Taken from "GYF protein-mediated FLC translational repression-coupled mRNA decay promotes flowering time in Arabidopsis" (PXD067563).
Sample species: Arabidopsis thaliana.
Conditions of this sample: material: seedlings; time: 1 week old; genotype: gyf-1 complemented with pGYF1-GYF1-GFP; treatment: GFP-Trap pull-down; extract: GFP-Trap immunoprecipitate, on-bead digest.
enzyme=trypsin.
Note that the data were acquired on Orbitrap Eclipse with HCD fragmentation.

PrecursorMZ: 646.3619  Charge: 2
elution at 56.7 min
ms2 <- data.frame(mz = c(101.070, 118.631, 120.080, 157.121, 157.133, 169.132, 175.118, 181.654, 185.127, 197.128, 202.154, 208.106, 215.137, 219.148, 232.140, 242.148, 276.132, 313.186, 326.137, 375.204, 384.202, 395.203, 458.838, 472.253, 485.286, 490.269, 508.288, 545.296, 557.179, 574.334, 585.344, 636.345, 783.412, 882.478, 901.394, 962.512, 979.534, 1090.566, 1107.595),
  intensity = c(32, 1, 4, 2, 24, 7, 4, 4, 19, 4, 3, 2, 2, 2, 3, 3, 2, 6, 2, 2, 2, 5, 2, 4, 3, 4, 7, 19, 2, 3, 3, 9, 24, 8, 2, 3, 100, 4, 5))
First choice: ALQPVFQIYGR [confident]
Mods: none | Theoretical neutral mass: 1290.7085 Da | Backbone bonds with an ion: 9 of 10 | Neutral mass: 1290.709 Da
Explained peaks:
- 175.118: y1
- 232.140: y2
- 395.203: y3
- 508.288: y4
- 636.345: y5
- 783.412: y6
- 882.478: y7
- 979.534: y8
- 490.269: y8^2+
- 1107.595: y9
- 185.127: b2
- 313.186: b3
- 962.512: y8-NH3
- 1090.566: y9-NH3
- 157.133: a2
- 169.132: int. PV-CO
- 197.128: int. PV
- 242.148: int. LQ
- 276.132: int. FQ
- 375.204: int. VFQ
- 472.253: int. QPVF
- 101.070: immonium Q
- 120.080: immonium F